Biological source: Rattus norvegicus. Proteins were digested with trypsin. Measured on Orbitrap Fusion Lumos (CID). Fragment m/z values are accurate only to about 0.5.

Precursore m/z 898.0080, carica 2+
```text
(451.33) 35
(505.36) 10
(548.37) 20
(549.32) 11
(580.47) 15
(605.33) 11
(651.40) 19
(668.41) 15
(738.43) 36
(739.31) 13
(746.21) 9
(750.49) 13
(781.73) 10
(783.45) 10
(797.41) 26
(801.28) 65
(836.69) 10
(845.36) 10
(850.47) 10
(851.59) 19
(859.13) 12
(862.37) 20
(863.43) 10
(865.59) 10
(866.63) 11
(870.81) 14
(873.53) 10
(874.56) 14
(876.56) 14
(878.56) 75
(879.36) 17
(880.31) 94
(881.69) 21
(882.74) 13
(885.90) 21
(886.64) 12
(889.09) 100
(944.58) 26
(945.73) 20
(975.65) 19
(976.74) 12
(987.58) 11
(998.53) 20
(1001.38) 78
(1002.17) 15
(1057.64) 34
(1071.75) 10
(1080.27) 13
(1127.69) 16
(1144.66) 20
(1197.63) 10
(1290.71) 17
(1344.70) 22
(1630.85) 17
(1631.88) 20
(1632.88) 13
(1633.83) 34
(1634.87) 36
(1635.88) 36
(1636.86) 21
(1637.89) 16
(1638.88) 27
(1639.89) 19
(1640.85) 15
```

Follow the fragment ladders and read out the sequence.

Precursor m/z 898.0080 at 2+ works out to 1794.001 Da neutral mass.

y series, read from the C-terminus, beginning at water plus a proton (19.018):
y1 451.33: +432.31 = K(+304.21)
y2 580.47: +129.14 = E
y3 651.40: +70.93 = A
y4 738.43: +87.03 = S
y5 851.59: +113.16 = L/I
y6 998.53: +146.94 = F
y7 1127.69: +129.16 = E
y8 1290.71: +163.02 = Y
The gap from the last y ion to the whole peptide (MH+) is 504.30, which corresponds to a gap (could be A + E, or L/I + S, or T + V, after taking off the terminal +304.21, in either order)

b ions, from the N-terminus, starting at a proton (1.007):
b2 505.36: +504.35 = a gap (could be A + E, or L/I + S, or T + V, after taking off the terminal +304.21, in either order)
b3 668.41: +163.05 = Y
b4 797.41: +129.00 = E
b5 944.58: +147.17 = F
b6 1057.64: +113.06 = L/I
b7 1144.66: +87.02 = S
b9 1344.70: +200.04 = a gap (could be A + E, or L/I + S, or T + V, in either order)
Subtracting water and the last b ion from MH+: 432.30 = K(+304.21)

From these steps alone: [504.35 Da]YEFLSAEK(tmtpro). L = Leu or Ile.

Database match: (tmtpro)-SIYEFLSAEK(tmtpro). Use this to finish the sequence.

504.35: (tmtpro)-SI, 504.323 by calculation
The whole peptide comes to 1794.006 Da, against 1794.001 measured.

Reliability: confident, 99%
Fragment annotation: y1 (451.33), b2 (505.36), y2 (580.47), y3 (651.40), b3 (668.41), y4 (738.43), y4 iso1 (739.31), b4 (797.41), y5 (851.59), parent-H2O++ (889.09), b5 (944.58), b5 iso1 (945.73), y6 (998.53), b6 (1057.64), y7 (1127.69), b7 (1144.66), b8-H2O (1197.63), y8 (1290.71), b9 (1344.70)